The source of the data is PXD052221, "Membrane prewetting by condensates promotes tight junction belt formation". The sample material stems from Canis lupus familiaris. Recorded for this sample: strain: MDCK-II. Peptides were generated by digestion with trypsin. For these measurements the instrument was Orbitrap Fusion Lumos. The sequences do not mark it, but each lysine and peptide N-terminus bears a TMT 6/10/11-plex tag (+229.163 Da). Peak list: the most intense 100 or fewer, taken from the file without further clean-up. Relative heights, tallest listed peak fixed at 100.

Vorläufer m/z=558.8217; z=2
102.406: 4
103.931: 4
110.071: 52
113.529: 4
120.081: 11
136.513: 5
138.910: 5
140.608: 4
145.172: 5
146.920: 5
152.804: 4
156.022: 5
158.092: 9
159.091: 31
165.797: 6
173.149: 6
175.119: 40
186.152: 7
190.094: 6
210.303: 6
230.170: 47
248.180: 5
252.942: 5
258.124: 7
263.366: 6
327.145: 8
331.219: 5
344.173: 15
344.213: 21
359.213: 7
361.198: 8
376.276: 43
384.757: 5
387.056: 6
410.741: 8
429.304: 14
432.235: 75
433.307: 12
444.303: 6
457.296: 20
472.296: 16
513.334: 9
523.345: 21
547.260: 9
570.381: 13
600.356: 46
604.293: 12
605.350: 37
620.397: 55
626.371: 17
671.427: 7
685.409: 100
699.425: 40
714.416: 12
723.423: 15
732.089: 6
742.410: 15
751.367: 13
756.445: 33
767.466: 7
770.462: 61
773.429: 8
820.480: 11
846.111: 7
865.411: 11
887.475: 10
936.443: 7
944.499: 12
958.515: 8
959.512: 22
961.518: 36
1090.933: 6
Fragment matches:
- 175.119: y1
- 361.198: y2
- 432.235: y3
- 547.260: y4
- 773.429: y6
- 344.213: b1
- 457.296: b2
- 570.381: b3
- 685.409: b4
- 756.445: b5
- 158.092: y1-NH3
- 344.173: y2-NH3
- 429.304: a2
- 159.091: immonium W
- 230.170: tag ion
Match: NLLDAWR, probability 0.99
Modified residues: only the fixed ones; Molecular formula: C48[13C]4H82N13[15N]O13; Intensity explained: 36%; Bond coverage: 6 of 6; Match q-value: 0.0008; Neutral mass: 1115.629 Da